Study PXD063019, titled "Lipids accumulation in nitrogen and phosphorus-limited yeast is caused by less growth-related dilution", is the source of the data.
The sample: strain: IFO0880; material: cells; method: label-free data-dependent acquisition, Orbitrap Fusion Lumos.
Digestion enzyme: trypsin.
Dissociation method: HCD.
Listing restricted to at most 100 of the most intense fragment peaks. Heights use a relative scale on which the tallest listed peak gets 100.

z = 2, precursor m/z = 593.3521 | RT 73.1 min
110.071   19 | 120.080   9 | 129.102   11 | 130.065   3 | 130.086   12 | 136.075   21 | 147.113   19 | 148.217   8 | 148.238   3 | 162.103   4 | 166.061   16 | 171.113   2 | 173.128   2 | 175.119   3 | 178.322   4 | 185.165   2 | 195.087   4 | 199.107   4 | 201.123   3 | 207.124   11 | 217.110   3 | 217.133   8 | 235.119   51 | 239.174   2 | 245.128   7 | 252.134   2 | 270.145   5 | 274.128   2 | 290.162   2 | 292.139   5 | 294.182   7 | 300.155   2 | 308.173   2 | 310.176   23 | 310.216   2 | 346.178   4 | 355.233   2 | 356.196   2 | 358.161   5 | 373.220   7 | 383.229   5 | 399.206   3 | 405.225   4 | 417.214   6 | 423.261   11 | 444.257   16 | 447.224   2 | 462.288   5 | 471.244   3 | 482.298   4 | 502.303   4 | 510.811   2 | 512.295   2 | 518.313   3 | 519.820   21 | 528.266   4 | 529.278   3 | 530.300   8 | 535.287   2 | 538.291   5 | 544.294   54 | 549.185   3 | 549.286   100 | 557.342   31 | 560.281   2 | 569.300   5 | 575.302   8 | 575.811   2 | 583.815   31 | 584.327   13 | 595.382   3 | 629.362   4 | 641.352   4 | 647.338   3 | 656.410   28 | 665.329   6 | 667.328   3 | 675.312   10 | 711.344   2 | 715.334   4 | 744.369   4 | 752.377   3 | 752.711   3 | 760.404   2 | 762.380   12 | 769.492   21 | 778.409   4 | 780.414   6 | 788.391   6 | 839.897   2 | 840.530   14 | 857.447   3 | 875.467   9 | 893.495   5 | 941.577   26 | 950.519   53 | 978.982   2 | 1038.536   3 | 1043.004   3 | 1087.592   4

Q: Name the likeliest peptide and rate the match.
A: FPTALVLAPTR, probability 99%

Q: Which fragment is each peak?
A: F immonium 120.080 | y1 175.119 | a2 217.133 | b2 245.128 | int. PTA-H2O 252.134 | int. PTA 270.145 | b3 346.178 | y3-NH3 356.196 | y3 373.220 | int. PTAL 383.229 | b4-H2O 399.206 | b4 417.214 | y4 444.257 | y9-H2O++ 462.288 | int. PTALV 482.298 | a5 502.303 | y10-H2O++ 510.811 | y10++ 519.820 | b5 530.300 | y5 557.342 | int. PTALVL 595.382 | b6 629.362 | y6 656.410 | y7 769.492 | y8 840.530 | y9 941.577

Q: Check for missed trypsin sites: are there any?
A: None were missed.

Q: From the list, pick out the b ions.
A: b2, b3, b4, b5 and b6.

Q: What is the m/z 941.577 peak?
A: m/z: 941.577 | Ion: y9 | Description: the last 9 residues (TALVLAPTR), charge 1+